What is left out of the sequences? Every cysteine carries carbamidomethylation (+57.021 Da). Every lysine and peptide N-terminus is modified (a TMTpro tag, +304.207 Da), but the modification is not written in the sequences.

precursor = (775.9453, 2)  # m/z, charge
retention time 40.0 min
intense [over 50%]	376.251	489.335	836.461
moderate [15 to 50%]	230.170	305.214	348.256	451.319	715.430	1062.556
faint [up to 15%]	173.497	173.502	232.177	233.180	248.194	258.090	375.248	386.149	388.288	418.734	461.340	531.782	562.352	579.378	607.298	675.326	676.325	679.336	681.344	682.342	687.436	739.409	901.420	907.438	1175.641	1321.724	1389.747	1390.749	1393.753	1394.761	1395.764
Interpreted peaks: [(451.319, "y1 +K"), (579.378, "y2 +Q"), (739.409, "y3 +C"), (836.461, "y4 +P"), (418.734, "y4++"), (1062.556, "y6 +PE"), (531.782, "y6++"), (1175.641, "y7 +L"), (376.251, "b1 +A"), (489.335, "b2 +L"), (715.430, "b4 +PE"), (562.352, "y2-NH3"), (348.256, "a1"), (461.340, "a2"), (687.436, "a4"), (258.090, "internal-PC"), (386.149, "internal-PCQ"), (305.214, "tag ion")]
Best candidate: ALPEPCQK, 0.99
Formula: C56[13C]14H117N13[15N]4O19S | Matched intensity: 76% | Backbone bonds with an ion: 6 of 7 | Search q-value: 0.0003 | Protein match: NAC alpha domain containing (Nacad, A0ABK0L8A8) | Location: 567-574 | Taxon: Rattus norvegicus | Residues whose order the peaks leave open: P3-E4

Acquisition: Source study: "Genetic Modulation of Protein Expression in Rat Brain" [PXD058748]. Sample source (organism): Rattus norvegicus. The sample: material: whole brain. Digestion enzyme: trypsin. Instrument: Orbitrap Fusion (fragmentation by HCD).